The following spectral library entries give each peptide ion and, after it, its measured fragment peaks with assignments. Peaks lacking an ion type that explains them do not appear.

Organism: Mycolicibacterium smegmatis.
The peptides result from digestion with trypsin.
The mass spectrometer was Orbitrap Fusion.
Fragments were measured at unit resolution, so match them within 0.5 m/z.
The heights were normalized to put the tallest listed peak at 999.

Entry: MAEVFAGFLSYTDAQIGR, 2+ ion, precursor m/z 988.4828
136.16 496 imm(Y)
175.16 822 y1
185.10 390 b2-H2O
203.07 553 b2
215.18 318 y2-NH3
232.12 327 y2
314.09 588 b3-H2O
328.19 302 y3-NH3
332.15 999 b3
473.18 282 y4
544.29 618 y5
545.26 269 y5 isotope
631.27 490 b6-H2O
632.19 248 b6-H2O isotope
706.38 244 b7
1010.52 600 y9
1011.53 397 y9 isotope
1123.56 478 y10
1124.54 323 y10 isotope
1327.68 372 y12
1398.70 318 y13
Confidence: high, 99%

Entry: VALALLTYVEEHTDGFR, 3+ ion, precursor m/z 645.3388
120.21 290 imm(F)
136.14 482 imm(Y)
143.14 821 a2
157.12 642 y1-H2O
171.10 999 b2
175.13 820 y1
256.13 362 a3
284.15 553 b3
298.22 417 y5(2+)
355.22 312 b4
379.29 522 y3
440.33 242 a5
545.37 456 y9(2+)
595.29 239 y5
626.67 236 y10(2+)
677.68 481 y11(2+)
732.33 277 y6
861.45 344 y7
990.47 596 y8
991.41 263 y8 isotope
1089.51 462 y9
1090.53 253 y9 isotope
1252.60 246 y10
1353.62 264 y11
Confidence: high, 99%

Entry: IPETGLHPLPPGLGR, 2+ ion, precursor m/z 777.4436
175.21 87 y1
183.13 101 a2
211.21 48 b2
214.09 108 y2-H2O
232.05 41 y2
322.18 43 b3-H2O
355.23 41 y7(2+)
470.28 145 a5
472.36 131 y9(2+)
498.30 171 b5
579.38 82 y6-NH3
583.48 75 a6
596.36 325 y6
597.38 60 y6 isotope
611.35 76 b6
672.45 48 y13(2+)
709.42 52 y7
711.94 57 y14-H2O(2+)
720.68 377 y14(2+)
748.46 155 b7
768.43 187 precursor-H2O(2+)
806.48 999 y8
807.48 289 y8 isotope
845.55 41 b8
943.60 214 y9
944.63 80 y9 isotope
958.44 106 b9
1113.66 51 y11
1214.69 59 y12
1215.74 41 y12 isotope
1343.81 54 y13
Confidence: high, 99%

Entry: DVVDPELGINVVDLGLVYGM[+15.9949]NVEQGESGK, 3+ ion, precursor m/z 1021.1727
129.12 634 y1-H2O
136.11 360 imm(Y)
187.15 666 a2
204.18 279 y2
215.02 999 b2
286.23 630 a3
291.20 286 y3
429.30 298 b4
477.25 296 y5
498.24 285 a5
605.21 379 y6
734.35 819 y7
768.51 585 b15(2+) or b7
825.14 284 b16(2+)
929.47 297 y9-H2O
938.55 405 b9
947.42 261 y9
984.40 354 b19(2+)
1094.63 331 y10
1151.53 642 y11
1314.62 488 y12
1413.48 265 y13
Confidence: high, 99%